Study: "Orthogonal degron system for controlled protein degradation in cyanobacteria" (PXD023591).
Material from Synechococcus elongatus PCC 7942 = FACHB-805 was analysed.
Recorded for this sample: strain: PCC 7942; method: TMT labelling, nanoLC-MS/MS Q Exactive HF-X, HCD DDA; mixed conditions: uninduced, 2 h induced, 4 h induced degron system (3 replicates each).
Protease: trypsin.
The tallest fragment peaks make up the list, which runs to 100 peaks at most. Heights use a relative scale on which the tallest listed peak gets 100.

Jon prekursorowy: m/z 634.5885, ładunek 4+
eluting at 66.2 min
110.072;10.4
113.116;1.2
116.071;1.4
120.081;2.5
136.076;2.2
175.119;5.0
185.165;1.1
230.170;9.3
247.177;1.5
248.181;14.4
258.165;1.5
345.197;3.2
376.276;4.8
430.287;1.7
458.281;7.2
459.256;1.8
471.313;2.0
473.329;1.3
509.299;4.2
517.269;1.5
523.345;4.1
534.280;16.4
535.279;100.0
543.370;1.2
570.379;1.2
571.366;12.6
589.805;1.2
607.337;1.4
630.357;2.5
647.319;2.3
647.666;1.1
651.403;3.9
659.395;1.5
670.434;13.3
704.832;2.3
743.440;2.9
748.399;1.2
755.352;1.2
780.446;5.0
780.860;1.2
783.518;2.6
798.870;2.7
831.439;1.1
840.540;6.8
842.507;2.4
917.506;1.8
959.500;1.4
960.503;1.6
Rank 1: [TMT6plex]-DIIVLGVSTDDSSSHEQFK[TMT6plex]
Estimated confidence: 99%
Molecular formula: C105[13C]8H181N25[15N]2O38; Monoisotopic mass: 2534.3270 Da; Mass error: -0.8 ppm; Explained intensity: 37%; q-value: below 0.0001; Source protein: thioredoxin-dependent peroxiredoxin (Synpcc7942_2180, Q31L59); Position in protein: 63-81
Peaks accounted for:
y1 376.276
y2 523.345
y3 651.403
y4 780.446
y5 917.506
y5^2+ 459.256
y8^2+ 589.805
y9^2+ 647.319
y10^2+ 704.832
y11^2+ 755.352
y12^2+ 798.870
b1 345.197
b2 458.281
b3 571.366
b4 670.434
b5 783.518
b6 840.540
a2 430.287
a3 543.370
immonium H 110.072
immonium F 120.081
tag ion 230.170